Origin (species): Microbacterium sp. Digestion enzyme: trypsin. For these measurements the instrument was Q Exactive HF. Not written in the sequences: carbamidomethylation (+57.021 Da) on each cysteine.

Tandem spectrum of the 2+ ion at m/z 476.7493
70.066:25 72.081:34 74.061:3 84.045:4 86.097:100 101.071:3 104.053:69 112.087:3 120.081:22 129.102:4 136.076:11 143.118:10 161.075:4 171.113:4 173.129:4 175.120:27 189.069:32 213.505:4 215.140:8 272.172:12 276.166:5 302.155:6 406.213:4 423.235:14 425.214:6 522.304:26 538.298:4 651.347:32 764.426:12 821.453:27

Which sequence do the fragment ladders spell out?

The precursor at m/z 476.7493 with charge 2+ has a neutral mass of 951.484 Da.

Reading from the C-terminal end, the y series starts at water plus a proton (19.018):
y1 175.120: +156.102 = R
y2 276.166: +101.046 = T
y3 423.235: +147.069 = F
y4 522.304: +99.069 = V
y5 651.347: +129.043 = E
y6 764.426: +113.079 = L/I
y7 821.453: +57.027 = G
From the final y ion to the whole peptide (MH+): 131.04 = M

b ladder (N-terminus first), start = proton (1.007):
b2 189.069: +188.062 = a mass that would fit G + M, or S + T
b3 302.155: +113.086 = L/I

The sequence assigned to this spectrum is MGLEVFTR, and its computed mass is 951.485 Da. Caveat: nothing in these steps tells L from I.

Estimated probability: 0.99
What each peak is: imm. V 72.08; imm. T 74.06; imm. E-18 84.05; imm. L/I 86.10; imm. M 104.05; imm. R-17 112.09; imm. F 120.08; int(GL-28) 143.12; a(2) 161.08; int(GL) 171.11; y(1) 175.12; b(2) 189.07; y(2) 276.17; b(3) 302.16; y(3)-17 406.21; y(3) 423.24; y(4) 522.30; y(5) 651.35; y(6) 764.43; y(7) 821.45